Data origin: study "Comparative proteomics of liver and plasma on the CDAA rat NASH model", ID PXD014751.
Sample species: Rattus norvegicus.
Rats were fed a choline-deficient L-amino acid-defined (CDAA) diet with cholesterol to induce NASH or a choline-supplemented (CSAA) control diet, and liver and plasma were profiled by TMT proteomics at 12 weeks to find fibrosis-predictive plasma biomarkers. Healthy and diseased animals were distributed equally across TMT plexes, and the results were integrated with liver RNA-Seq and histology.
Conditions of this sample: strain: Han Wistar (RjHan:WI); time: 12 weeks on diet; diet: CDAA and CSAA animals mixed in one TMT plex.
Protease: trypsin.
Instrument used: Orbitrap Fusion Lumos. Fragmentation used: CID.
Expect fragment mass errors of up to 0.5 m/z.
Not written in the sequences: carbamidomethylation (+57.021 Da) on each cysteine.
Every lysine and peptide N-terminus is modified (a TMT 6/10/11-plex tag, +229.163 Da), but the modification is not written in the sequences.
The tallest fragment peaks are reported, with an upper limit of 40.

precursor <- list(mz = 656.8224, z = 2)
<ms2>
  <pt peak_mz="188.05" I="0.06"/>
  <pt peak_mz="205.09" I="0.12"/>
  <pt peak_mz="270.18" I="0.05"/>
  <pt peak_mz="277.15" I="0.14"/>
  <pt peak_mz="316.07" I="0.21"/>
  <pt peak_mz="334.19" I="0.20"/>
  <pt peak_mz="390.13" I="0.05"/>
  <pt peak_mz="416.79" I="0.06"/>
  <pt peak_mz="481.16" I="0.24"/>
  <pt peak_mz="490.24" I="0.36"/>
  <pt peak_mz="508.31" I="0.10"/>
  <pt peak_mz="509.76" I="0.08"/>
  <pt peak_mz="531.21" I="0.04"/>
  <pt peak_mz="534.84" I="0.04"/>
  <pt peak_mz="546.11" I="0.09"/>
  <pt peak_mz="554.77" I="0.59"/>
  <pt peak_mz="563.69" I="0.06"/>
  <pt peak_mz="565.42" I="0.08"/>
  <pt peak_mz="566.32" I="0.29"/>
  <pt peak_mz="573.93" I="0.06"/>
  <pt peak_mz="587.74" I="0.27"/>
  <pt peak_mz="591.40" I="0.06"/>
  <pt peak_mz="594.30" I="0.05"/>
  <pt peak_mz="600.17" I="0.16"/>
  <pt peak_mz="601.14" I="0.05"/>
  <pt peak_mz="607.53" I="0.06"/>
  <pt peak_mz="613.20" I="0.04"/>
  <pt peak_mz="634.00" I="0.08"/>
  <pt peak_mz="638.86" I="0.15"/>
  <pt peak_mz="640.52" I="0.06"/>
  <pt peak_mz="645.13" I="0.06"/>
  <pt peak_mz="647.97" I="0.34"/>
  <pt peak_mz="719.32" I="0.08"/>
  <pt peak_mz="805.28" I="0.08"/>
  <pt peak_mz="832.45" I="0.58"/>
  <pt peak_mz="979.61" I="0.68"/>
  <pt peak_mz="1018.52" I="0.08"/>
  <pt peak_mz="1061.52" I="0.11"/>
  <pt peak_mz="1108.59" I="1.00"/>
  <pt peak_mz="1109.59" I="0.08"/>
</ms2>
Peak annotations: 188.05 [y1-NH3], 205.09 [y1], 316.07 [y2-H2O], 334.19 [y2], 481.16 [y3], 490.24 [b2-H2O], 508.31 [b2], 594.30 [y4], 647.97 [parent-H2O++], 719.32 [b4], 805.28 [y6], 832.45 [b5], 979.61 [b6], 1108.59 [b7], 1109.59 [b7 M+1]
Peptide candidates: {"DYPNLFEW": "99%"}
Modifications: only the fixed ones
Chemical formula: C61[13C]4H86N11[15N]O17
Monoisotopic mass: 1311.6338 Da
Error: -2.7 ppm
Intensity explained: 60%
Backbone bonds with an ion: 5 of 7
From protein: Protein disulfide isomerase Creld2 (Creld2, Q4G063)
Position in protein: 108-115
Species: Rattus norvegicus
Observed mass: 1311.630 Da